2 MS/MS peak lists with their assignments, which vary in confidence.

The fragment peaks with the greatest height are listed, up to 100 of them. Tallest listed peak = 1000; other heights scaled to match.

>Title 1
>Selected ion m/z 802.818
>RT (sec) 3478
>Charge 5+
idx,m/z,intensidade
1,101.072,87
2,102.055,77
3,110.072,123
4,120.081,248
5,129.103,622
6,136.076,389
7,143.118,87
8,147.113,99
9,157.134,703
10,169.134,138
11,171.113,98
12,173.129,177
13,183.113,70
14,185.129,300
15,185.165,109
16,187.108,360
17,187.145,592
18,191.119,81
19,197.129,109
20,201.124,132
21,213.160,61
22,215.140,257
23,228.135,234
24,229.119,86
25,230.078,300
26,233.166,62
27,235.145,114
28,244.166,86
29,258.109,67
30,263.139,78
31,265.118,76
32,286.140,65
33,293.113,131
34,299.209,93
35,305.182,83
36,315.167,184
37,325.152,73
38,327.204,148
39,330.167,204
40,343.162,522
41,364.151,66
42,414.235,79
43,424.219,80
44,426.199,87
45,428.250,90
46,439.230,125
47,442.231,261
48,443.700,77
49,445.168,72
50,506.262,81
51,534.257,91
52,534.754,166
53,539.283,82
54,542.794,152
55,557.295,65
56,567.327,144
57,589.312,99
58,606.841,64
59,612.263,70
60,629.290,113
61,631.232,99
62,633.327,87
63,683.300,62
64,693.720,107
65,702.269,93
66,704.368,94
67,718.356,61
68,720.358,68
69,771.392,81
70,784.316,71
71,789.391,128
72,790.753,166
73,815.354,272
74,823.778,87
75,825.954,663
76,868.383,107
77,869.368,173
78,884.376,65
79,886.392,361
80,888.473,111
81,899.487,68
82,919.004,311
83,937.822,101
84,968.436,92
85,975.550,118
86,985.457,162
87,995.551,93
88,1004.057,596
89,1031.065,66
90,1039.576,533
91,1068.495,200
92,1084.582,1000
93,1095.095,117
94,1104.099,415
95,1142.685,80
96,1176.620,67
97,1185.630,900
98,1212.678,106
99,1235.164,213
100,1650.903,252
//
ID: AISNNEADAVTLDGGLVYEAGLK(cm)PNNLKPVVAEFHGTK (confidence 0.75)
Peak identities: [(147.113, "y1+ +K"), (305.182, "y3+ +GT"), (589.312, "y5+ +FH"), (718.356, "y6+ +E"), (789.391, "y7+ +A"), (1084.582, "y10+ +PVV"), (542.794, "y10++"), (1212.678, "y11+ +K"), (606.841, "y11++"), (1650.903, "y15+"), (825.954, "y15++"), (919.004, "y16++ +K(cm)"), (975.550, "y17++ +L"), (1004.057, "y18++ +G"), (1039.576, "y19++ +A"), (1104.099, "y20++ +E"), (1185.630, "y21++ +Y"), (790.753, "y21+++"), (1235.164, "y22++ +V"), (823.778, "y22+++"), (899.487, "y25+++ +GGL"), (937.822, "y26+++ +D"), (185.129, "b2+ +AI"), (629.290, "b6+"), (815.354, "b8+ +AD"), (886.392, "b9+ +A"), (985.457, "b10+ +V"), (129.103, "y1-H2O+"), (995.551, "y18-NH3++"), (1031.065, "y19-NH3++"), (1095.095, "y20-H2O++"), (1176.620, "y21-H2O++"), (612.263, "b6-NH3+"), (683.300, "b7-NH3+"), (868.383, "b9-H2O+"), (869.368, "b9-NH3+"), (968.436, "b10-NH3+"), (1068.495, "b11-H2O+"), (157.134, "a2+"), (244.166, "a3+"), (143.118, "int(AV-CO)"), (169.134, "int(PV-CO)"), (171.113, "int(AV)"), (173.129, "int(IS-CO)"), (183.113, "int(IS-H2O)"), (185.165, "int(LV-CO)"), (187.145, "int(TL-CO)"), (197.129, "int(PV)"), (201.124, "int(IS)"), (213.160, "int(LV)"), (215.140, "int(TL)"), (228.135, "int(NL)"), (229.119, "int(LD)"), (230.078, "int(DGG)"), (235.145, "int(VY-CO)"), (258.109, "int(ADA)"), (263.139, "int(VY)"), (265.118, "int(YE-CO)"), (286.140, "int(DAV)"), (293.113, "int(YE)"), (315.167, "int(ISN)"), (327.204, "int(GGLV)"), (330.167, "int(TLD)"), (343.162, "int(LDGG)"), (364.151, "int(YEA)"), (428.250, "int(AGLK(cm))"), (439.230, "int(PNNL)"), (445.168, "int(SNNE)"), (567.327, "int(PNNLK)"), (102.055, "immonium E"), (110.072, "immonium H"), (120.081, "immonium F"), (136.076, "immonium Y")]

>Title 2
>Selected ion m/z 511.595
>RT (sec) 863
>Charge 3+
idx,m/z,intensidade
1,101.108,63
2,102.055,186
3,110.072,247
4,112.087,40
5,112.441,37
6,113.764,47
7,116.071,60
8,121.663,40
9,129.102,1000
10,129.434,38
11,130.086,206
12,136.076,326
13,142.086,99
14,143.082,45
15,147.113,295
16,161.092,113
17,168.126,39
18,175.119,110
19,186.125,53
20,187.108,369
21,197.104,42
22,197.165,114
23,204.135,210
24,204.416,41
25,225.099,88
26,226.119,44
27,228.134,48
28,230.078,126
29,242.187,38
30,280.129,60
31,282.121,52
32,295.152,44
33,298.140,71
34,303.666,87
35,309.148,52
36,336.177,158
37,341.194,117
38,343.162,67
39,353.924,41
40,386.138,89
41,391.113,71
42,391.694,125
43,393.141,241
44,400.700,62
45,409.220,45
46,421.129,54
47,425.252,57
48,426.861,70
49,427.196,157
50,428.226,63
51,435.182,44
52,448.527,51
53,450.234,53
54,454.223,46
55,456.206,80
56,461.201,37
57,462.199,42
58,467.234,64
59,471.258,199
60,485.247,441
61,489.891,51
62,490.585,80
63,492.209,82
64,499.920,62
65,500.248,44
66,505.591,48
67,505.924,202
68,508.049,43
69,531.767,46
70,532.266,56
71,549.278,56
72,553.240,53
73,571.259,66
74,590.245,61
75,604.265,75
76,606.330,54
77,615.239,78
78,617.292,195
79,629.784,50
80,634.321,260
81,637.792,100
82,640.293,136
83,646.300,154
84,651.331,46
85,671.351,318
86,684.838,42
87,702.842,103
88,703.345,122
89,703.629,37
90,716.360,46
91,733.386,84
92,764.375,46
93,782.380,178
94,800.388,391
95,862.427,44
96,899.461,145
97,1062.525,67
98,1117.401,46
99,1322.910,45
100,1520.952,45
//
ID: KINDYVEK(cm)GSHGK (confidence 0.75)
Peak identities: [(147.113, "y1+ +K"), (204.135, "y2+ +G"), (341.194, "y3+ +H"), (428.226, "y4+ +S"), (485.247, "y5+ +G"), (671.351, "y6+ +K(cm)"), (336.177, "y6++"), (800.388, "y7+ +E"), (400.700, "y7++"), (899.461, "y8+ +V"), (450.234, "y8++"), (1062.525, "y9+ +Y"), (531.767, "y9++"), (646.300, "y11++ +ND"), (702.842, "y12++ +I"), (242.187, "b2+ +KI"), (471.258, "b4+ +ND"), (634.321, "b5+ +Y"), (733.386, "b6+ +V"), (862.427, "b7+ +E"), (129.102, "y1-H2O+"), (130.086, "y1-NH3+"), (186.125, "y2-H2O+"), (187.108, "y2-NH3+"), (467.234, "y5-H2O+"), (782.380, "y7-H2O+"), (391.694, "y7-H2O++"), (637.792, "y11-NH3++"), (617.292, "b5-NH3+"), (309.148, "b5-NH3++"), (716.360, "b6-NH3+"), (684.838, "b12-H2O++"), (101.108, "a1+"), (606.330, "a5+"), (505.591, "parent-H2O+++"), (505.924, "parent-NH3+++"), (197.104, "int(SH-CO)"), (225.099, "int(SH)"), (228.134, "int(IN)"), (230.078, "int(ND)"), (282.121, "int(GSH)"), (343.162, "int(IND)"), (393.141, "int(NDY)"), (492.209, "int(NDYV)"), (102.055, "immonium E"), (110.072, "immonium H"), (136.076, "immonium Y"), (532.266, "y9++ isotope"), (703.345, "y12++ isotope")]

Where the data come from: The study covers Homo sapiens and Mycobacterium tuberculosis H37Rv. Sample conditions: material: exhaled breath condensate; extract: total protein, trypsin digest. Digestion: trypsin. Spectra from Q Exactive HF-X.